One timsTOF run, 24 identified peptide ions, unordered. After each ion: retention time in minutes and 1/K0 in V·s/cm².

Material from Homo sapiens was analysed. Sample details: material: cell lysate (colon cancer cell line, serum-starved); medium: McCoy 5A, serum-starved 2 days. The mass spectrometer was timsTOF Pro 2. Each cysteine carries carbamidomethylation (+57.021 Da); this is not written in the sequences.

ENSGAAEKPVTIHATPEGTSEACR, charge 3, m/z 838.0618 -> 1/K0 0.987, RT 14.3 min
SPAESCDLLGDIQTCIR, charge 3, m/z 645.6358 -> 1/K0 0.911, RT 38.7 min
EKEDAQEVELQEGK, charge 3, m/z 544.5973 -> 1/K0 0.834, RT 12.1 min
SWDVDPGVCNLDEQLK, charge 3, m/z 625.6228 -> 1/K0 0.891, RT 36.9 min
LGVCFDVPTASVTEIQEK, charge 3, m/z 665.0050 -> 1/K0 0.961, RT 40.3 min
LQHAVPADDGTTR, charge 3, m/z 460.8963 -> 1/K0 0.739, RT 8.9 min
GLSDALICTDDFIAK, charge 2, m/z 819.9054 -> 1/K0 1.074, RT 42.0 min
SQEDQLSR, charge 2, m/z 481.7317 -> 1/K0 0.819, RT 6.0 min
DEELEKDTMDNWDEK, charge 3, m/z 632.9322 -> 1/K0 0.838, RT 25.1 min
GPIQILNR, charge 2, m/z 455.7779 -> 1/K0 0.816, RT 23.3 min
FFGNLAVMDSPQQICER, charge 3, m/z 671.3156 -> 1/K0 0.887, RT 39.4 min
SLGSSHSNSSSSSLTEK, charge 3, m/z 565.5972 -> 1/K0 0.807, RT 5.3 min
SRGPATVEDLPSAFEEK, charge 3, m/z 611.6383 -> 1/K0 0.808, RT 28.0 min
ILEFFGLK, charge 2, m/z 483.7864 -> 1/K0 0.841, RT 42.1 min
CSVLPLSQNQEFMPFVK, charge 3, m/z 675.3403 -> 1/K0 0.898, RT 45.6 min
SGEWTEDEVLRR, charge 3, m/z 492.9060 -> 1/K0 0.754, RT 21.8 min
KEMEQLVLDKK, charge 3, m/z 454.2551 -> 1/K0 0.739, RT 13.6 min
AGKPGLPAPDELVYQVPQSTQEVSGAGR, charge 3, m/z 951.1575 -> 1/K0 1.026, RT 35.4 min
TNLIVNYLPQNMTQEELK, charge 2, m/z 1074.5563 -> 1/K0 1.206, RT 42.1 min
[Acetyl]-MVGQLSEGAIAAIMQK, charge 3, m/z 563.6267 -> 1/K0 0.874, RT 51.3 min
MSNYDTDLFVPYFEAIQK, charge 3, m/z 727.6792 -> 1/K0 0.980, RT 49.7 min
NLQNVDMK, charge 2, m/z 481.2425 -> 1/K0 0.845, RT 12.5 min
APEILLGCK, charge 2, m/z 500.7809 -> 1/K0 0.838, RT 23.7 min
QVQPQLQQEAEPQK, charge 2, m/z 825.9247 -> 1/K0 1.049, RT 15.6 min